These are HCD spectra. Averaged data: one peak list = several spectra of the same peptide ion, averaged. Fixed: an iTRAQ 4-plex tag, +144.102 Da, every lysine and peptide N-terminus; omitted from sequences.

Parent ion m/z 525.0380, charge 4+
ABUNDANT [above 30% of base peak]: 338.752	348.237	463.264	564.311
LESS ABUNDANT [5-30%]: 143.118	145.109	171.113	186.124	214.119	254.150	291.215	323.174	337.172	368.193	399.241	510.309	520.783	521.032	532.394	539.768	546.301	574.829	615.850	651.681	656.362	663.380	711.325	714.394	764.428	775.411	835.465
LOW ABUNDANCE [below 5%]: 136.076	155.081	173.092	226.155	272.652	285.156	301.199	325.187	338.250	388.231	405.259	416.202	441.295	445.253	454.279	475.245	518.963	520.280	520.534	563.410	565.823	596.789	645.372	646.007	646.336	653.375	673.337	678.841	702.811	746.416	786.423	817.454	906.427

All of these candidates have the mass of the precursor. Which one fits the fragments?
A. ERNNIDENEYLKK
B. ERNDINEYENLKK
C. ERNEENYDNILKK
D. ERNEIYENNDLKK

Choose D, ERNEIYENNDLKK.

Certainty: almost certain, 99%
Peak labels:
- 291.22: y1
- 563.41: y2
- 338.75: y3^2
- 510.31: y6^2
- 574.83: y7^2
- 656.36: y8^2
- 272.65: b3^2
- 673.34: b4
- 337.17: b4^2
- 786.42: b5
- 475.25: b6^2
- 539.77: b7^2
- 596.79: b8^2
- 711.33: b10^2
- 565.82: y7-H2O^2
- 702.81: b10-NH3^2
- 520.53: p-H2O^4
- 520.78: p-NH3^4
- 136.08: immonium Y
- 145.11: whole tag
- 521.03: p-NH3^4 iso1